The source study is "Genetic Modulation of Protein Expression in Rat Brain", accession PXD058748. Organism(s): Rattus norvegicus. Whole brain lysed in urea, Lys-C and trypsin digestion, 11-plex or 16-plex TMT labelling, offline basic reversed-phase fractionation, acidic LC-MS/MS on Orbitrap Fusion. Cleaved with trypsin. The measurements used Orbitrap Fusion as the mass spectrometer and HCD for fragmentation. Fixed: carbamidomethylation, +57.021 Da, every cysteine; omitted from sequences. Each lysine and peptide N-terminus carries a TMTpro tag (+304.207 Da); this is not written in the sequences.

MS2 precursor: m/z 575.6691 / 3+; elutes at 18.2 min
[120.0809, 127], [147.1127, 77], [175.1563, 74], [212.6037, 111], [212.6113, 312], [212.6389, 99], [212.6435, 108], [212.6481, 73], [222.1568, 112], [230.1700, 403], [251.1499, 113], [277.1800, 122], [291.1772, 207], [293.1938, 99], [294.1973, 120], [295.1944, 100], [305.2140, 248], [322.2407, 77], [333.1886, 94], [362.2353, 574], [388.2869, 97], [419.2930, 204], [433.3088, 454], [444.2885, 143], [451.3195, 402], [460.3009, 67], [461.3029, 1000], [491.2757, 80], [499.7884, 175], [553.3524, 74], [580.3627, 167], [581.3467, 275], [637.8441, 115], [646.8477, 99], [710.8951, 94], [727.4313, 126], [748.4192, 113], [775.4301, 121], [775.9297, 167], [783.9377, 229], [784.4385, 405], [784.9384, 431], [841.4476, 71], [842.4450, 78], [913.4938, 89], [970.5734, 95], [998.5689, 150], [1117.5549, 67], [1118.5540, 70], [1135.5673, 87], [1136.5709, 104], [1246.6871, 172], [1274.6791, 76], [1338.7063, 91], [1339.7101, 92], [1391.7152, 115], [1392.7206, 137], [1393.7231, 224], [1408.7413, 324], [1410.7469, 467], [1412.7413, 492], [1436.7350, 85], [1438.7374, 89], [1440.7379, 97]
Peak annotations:
  451.3195 y1
  580.3627 y2
  727.4313 y3
  913.4938 y5
  998.5689 b6
  499.7884 b6 2+
  1274.6791 b8
  637.8441 b8 2+
  433.3088 y1-H2O
  581.3467 b2-NH3
  291.1772 b2-NH3 2+
  491.2757 b6-NH3 2+
  970.5734 a6
  1246.6871 a8
  120.0809 Imm-F
  305.2140 tag ion
Assignment: RHLTGEFEK
How sure: 99%
Formula: C65[13C]14H127N17[15N]4O21; Monoisotopic mass: 1723.9866 Da; Precursor error: -0.7 ppm; Share of listed intensity explained: 26%; Backbone bonds with an ion: 4 of 8; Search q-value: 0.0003; Observed mass: 1723.985 Da; Residues the ladder does not order: R1-T4, G5-E6